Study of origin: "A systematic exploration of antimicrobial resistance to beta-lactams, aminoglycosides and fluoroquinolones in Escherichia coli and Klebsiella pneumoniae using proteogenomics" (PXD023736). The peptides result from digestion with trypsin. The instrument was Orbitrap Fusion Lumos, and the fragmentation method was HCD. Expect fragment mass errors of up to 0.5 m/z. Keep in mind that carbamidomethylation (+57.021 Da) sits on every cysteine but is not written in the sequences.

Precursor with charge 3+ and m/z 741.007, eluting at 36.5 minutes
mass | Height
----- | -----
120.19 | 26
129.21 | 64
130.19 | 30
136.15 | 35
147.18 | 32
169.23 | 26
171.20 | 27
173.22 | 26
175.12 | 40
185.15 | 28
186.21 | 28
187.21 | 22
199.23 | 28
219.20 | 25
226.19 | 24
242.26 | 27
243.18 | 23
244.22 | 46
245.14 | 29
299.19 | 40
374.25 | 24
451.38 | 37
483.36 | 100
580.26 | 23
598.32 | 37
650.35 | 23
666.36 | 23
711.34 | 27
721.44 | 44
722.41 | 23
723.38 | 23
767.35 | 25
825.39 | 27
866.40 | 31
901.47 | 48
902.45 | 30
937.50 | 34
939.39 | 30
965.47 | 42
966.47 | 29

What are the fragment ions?
147.18: y(1) +K | 374.25: y(3) +NI | 650.35: y(5) +FE | 721.44: y(6) +A | 965.47: y(8) +PM(ox) | 598.32: b(6) | 711.34: b(7) +L | 825.39: b(8) +N | 939.39: b(9) +N | 129.21: y(1)-H2O | 580.26: b(6)-H2O | 242.26: y(2)-H2O or b(5)++ | 483.36: b(5) or y(8)++ | 120.19: imm(F) | 722.41: y(6) isotope | 966.47: y(8) isotope

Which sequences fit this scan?
(pyro)-QGEGKDLNNESTPM(ox)AFENIK
Confidence: firm